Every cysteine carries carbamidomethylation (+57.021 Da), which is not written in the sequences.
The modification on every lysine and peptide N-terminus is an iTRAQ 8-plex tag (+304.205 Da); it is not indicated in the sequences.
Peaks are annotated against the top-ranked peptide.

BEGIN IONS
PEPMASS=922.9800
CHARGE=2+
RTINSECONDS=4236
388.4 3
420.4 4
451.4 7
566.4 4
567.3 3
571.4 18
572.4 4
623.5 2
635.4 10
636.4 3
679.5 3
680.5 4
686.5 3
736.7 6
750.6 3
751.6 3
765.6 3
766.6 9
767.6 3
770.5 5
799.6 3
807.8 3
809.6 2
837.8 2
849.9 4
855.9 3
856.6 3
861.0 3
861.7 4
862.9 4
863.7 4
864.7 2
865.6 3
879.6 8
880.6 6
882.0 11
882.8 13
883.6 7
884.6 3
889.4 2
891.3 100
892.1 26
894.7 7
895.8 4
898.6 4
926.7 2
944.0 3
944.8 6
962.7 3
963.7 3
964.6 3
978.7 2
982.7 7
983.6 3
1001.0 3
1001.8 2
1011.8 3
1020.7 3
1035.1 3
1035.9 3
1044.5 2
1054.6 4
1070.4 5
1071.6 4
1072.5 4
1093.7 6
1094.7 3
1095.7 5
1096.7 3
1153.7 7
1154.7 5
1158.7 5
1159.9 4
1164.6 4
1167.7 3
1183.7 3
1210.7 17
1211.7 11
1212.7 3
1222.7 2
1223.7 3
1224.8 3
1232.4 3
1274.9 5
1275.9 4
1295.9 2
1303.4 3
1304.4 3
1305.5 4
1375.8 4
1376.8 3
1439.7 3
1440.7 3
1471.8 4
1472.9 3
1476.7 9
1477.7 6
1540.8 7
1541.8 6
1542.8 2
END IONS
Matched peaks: y(5) (635.4), y(10) (1222.7), y(12) (1439.7), b(3) (623.5), b(4) (770.5), b(6) (982.7), b(7) (1095.7), b(8) (1210.7), b(6)-H2O (964.6), y(5) M+1 (636.4), b(6) M+1 (983.6), b(7) M+1 (1096.7), b(8) M+1 (1211.7), y(12) M+1 (1440.7)
What it could be:
1. TGCFIVIDAM(ox)LER (high, 90%)
Intensity explained: 14% | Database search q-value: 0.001 | Order not shown by the fragments: G2-C3, I5-V6, A9-R13

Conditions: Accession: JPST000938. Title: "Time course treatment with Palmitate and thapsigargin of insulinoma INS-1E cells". Sampled organism(s): Rattus rattus. Conditions of this sample: material: INS-1E insulinoma cells; strain: INS-1E. Enzyme used for proteolysis: trypsin. The measurements used LTQ Orbitrap Velos as the mass spectrometer and CID for fragmentation. Expect fragment mass errors of up to 0.5 m/z.